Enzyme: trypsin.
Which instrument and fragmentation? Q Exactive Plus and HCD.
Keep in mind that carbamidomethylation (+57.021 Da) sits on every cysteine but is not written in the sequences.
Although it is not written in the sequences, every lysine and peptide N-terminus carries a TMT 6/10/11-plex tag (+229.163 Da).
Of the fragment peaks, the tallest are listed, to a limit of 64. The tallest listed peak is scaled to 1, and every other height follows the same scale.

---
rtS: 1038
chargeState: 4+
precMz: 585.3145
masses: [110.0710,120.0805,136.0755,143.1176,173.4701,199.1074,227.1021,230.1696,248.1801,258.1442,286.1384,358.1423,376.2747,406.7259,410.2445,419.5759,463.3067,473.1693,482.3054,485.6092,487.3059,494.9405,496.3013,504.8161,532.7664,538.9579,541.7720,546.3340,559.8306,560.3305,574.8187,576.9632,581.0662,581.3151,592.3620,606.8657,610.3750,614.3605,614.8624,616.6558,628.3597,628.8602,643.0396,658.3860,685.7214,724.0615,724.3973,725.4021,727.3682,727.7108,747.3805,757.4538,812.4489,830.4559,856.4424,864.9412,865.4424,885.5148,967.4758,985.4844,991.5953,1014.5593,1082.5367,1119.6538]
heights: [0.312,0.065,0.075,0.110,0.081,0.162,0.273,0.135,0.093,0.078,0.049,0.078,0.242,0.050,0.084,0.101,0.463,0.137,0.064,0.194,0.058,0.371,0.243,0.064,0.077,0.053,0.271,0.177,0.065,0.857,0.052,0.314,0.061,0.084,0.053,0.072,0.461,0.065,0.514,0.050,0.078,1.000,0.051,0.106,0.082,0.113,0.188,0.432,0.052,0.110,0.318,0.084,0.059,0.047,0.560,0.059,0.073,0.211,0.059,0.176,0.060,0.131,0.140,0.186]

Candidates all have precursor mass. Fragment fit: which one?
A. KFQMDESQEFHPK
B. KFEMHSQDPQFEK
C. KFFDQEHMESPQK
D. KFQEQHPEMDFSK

Candidate D: KFQEQHPEMDFSK. Matched b and y ions stand at 4 for A, 1 for B, 1 for C and 17 for D.

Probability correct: 99%
Ions assigned: 110.07 = Imm-H, 120.08 = Imm-F, 199.11 = internal PE-CO, 227.10 = internal PE, 230.17 = whole tag, 358.14 = internal PEM, 376.27 = y1+, 419.58 = b6+++, 463.31 = y2+, 473.17 = internal PEMD, 494.94 = b8+++, 496.30 = b4++, 532.77 = y7-H2O++, 541.77 = y7++, 560.33 = b5++, 576.96 = b10+++, 592.36 = y3-H2O+, 610.38 = y3+, 628.86 = b6++, 725.40 = y4+, 856.44 = y5+, 864.94 = b10++, 865.44 = b10++ M+1, 967.48 = y6-H2O+, 985.48 = y6+, 991.60 = b4+, 1082.54 = y7+, 1119.65 = b5+